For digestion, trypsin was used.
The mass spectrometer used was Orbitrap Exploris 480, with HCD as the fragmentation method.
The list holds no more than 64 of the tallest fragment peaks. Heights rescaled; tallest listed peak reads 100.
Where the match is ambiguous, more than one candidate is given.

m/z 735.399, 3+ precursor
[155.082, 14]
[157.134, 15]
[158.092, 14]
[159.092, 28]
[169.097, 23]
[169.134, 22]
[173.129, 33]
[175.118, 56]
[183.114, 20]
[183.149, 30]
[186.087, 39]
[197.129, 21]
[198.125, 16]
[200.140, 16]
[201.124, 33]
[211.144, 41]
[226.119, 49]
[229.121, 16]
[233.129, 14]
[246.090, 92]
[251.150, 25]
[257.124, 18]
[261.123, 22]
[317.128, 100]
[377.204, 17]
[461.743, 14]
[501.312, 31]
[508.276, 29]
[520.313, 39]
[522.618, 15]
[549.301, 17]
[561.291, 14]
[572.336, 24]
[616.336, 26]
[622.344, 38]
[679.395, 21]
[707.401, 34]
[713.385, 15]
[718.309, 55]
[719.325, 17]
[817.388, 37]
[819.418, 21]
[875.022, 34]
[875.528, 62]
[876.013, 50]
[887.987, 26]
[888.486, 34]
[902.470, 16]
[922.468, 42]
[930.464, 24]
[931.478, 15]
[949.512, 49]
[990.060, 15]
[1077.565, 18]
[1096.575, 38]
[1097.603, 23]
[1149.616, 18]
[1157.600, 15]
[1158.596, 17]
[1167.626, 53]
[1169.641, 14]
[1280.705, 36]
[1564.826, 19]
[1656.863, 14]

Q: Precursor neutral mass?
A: Multiplying (m/z − 1.00728) by 3 gives a neutral mass of 2203.175 Da.

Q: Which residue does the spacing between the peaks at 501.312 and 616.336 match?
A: For a gap of 115.024, the match is aspartate (D), with residue mass 115.027.

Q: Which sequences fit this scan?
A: MNAIPLFHLAFPVHDLAAAR
Estimated confidence: very high

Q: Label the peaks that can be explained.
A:
* 175.12 = y1
* 501.31 = y5
* 616.34 = y6
* 377.20 = y7²⁺
* 949.51 = y9
* 1096.58 = y10
* 1167.63 = y11
* 1280.71 = y12
* 1564.83 = y14
* 887.99 = y16²⁺
* 246.09 = b2
* 317.13 = b3
* 158.09 = y1-NH3
* 1149.62 = y11-H2O
* 622.34 = b6-H2O
* 888.49 = y16²⁺ iso1

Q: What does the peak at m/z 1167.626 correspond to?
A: m/z 1167.626 is labelled y11, which refers to the last 11 residues (AFPVHDLAAAR), charge 1+.